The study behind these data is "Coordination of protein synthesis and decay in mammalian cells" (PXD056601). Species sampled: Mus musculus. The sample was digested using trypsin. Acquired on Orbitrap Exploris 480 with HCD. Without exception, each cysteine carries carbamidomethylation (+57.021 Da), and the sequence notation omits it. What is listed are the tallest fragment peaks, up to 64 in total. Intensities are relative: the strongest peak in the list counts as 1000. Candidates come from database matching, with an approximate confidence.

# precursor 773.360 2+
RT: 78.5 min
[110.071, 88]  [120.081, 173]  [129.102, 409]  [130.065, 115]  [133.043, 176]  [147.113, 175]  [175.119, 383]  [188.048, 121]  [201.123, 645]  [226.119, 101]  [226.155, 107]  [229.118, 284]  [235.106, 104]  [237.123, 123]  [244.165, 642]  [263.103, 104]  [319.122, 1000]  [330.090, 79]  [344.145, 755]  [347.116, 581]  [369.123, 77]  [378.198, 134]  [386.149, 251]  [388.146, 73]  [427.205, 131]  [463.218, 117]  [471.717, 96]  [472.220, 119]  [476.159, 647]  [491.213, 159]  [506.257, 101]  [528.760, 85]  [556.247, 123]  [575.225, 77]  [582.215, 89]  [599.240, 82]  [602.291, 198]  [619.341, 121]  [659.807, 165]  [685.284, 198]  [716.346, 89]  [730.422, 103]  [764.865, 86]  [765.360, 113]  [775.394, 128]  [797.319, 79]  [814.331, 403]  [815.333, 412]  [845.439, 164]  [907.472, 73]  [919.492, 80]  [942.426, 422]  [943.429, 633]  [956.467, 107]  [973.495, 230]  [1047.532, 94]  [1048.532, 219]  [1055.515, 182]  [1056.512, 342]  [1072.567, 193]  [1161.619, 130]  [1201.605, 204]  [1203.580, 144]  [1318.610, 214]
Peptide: DIDFLKEEEHDR
Reliability: 99%
Modifications: none
Calculated monoisotopic mass: 1544.7107 Da
Backbone bonds with an ion: 9 of 11
Source protein: Inosine-5'-monophosphate dehydrogenase 2 (Impdh2, P24547)
Order taken from the database: D1-I2, H10-D11
Interpreted peaks:
[110.071, 88](imm(H))  [120.081, 173](imm(F))  [129.102, 409](?)  [130.065, 115](?)  [133.043, 176](?)  [147.113, 175](?)  [175.119, 383](y_1)  [188.048, 121](?)  [201.123, 645](a_2)  [226.119, 101](?)  [226.155, 107](?)  [229.118, 284](b_2)  [235.106, 104](?)  [237.123, 123](?)  [244.165, 642](?)  [263.103, 104](?)  [319.122, 1000](?)  [330.090, 79](?)  [344.145, 755](b_3)  [347.116, 581](?)  [369.123, 77](?)  [378.198, 134](?)  [386.149, 251](?)  [388.146, 73](?)  [427.205, 131](y_3)  [463.218, 117](a_4)  [471.717, 96](y_7^2)  [472.220, 119](?)  [476.159, 647](?)  [491.213, 159](b_4)  [506.257, 101](?)  [528.760, 85](?)  [556.247, 123](y_4)  [575.225, 77](?)  [582.215, 89](?)  [599.240, 82](?)  [602.291, 198](?)  [619.341, 121](?)  [659.807, 165](?)  [685.284, 198](y_5)  [716.346, 89](?)  [730.422, 103](?)  [764.865, 86](?)  [765.360, 113](?)  [775.394, 128](?)  [797.319, 79](?)  [814.331, 403](y_6)  [815.333, 412](y_6 isotope)  [845.439, 164](?)  [907.472, 73](?)  [919.492, 80](?)  [942.426, 422](y_7)  [943.429, 633](?)  [956.467, 107](?)  [973.495, 230](?)  [1047.532, 94](?)  [1048.532, 219](?)  [1055.515, 182](y_8)  [1056.512, 342](?)  [1072.567, 193](?)  [1161.619, 130](?)  [1201.605, 204](?)  [1203.580, 144](?)  [1318.610, 214](?)
Another precursor seems to contribute: CPQIEEAVIQSGSK, charge 2, m/z 773.39; its peaks: y_1 147.113, y_4 378.198, b_3 386.149, y_5 506.257, y_6 619.341, y_10 1047.532